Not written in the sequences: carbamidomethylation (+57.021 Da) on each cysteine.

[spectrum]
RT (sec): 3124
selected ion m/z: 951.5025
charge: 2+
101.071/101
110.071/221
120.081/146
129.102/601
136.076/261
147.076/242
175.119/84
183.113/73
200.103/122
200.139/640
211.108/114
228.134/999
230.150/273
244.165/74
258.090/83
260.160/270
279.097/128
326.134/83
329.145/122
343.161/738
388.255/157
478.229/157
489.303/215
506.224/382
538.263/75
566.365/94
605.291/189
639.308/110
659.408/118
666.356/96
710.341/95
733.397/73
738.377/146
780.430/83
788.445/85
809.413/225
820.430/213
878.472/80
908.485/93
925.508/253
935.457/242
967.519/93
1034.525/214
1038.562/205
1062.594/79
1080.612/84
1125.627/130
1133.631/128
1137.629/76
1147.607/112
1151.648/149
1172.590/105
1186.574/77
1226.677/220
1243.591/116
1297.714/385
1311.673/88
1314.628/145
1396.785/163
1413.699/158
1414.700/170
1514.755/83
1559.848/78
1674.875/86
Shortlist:
#1 NLDYVATSIHEAVTKIQ	0.99
Modified residues: none | Molecular formula: C84H136N22O28 | Share of listed intensity explained: 65% | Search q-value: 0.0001 | Neutral mass: 1900.990 Da
Interpreted peaks:
mz,ion
147.076,y1
260.160,y2
388.255,y3
489.303,y4
659.408,y6
788.445,y7
925.508,y8
1125.627,y10
1226.677,y11
1297.714,y12
1396.785,y13
1559.848,y14
780.430,y14++
1674.875,y15
228.134,b2
343.161,b3
506.224,b4
605.291,b5
1243.591,b11
1314.628,b12
1413.699,b13
1514.755,b14
878.472,b16++
908.485,y8-NH3
211.108,b2-NH3
326.134,b3-NH3
200.139,a2
478.229,a4
230.150,internal TK
279.097,internal DY
101.071,Q immonium
110.071,H immonium
136.076,Y immonium
1414.700,b13 iso1

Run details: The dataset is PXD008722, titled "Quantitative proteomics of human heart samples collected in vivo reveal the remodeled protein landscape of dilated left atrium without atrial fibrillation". Biological source: Homo sapiens. The proteins underwent trypsin digestion. How were the spectra acquired? On Q Exactive, using HCD.